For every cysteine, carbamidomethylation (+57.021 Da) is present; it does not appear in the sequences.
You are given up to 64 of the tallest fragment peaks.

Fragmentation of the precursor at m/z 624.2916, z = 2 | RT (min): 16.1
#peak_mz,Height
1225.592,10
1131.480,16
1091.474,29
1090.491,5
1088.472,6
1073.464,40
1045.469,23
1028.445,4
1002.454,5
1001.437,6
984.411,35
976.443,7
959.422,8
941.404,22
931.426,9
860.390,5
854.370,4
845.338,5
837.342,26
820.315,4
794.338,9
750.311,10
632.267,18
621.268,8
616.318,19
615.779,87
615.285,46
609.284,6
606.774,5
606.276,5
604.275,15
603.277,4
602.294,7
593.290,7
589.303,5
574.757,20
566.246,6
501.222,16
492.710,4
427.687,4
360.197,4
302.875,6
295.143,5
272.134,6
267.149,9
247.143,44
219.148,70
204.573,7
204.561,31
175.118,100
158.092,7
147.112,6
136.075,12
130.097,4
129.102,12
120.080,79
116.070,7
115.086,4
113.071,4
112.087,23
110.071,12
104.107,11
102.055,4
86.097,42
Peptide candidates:
  VFFSEGAQANR with a sodium ion in place of a proton (+21.982 Da); the site is not settled: good, 90%
From protein: Methylcrotonoyl-CoA carboxylase subunit alpha, mitochondrial (Mccc1, Q99MR8)
Residues: 693-703
Organism: Mus musculus
Precursor neutral mass: 1246.569 Da
Fragment assignments:
| m/z | ion |
|---|---|
| 175.12 | y1 |
| 615.78 | parent-NH3 2+ |
| 120.08 | imm F |
| 219.15 | a2 |
| 615.29 | parent-H2O 2+ |
| 247.14 | b2 |
| 1073.46 | b10 |
| 984.41 | y9-NH3 |
| 837.34 | y8-NH3 |
| 1045.47 | a10 |
| 112.09 | imm R-NH3 |
| 941.40 | b9-H2O |
| 574.76 | y10 2+ |
| 616.32 | y6 |
| 632.27 | b5 |
| 1131.48 | y10-NH3 |
| 501.22 | y9 2+ |
| 604.28 | a5 |
| 750.31 | y7-NH3 |
| 267.15 | internal-FF-CO |
| 931.43 | a9 |
| 959.42 | b9 |
| 158.09 | y1-NH3 |
| 272.13 | y2-NH3 |
| 566.25 | y10-NH3 2+ |
| 1001.44 | y9 |
| 295.14 | internal-FF |
| 360.20 | y3 |
| 427.69 | y8 2+ |
| 492.71 | y9-NH3 2+ |
| 854.37 | y8 |

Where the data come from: Sampled organism(s): Mus musculus. Digestion enzyme: trypsin. The spectra come from Q Exactive, and fragmentation was by HCD.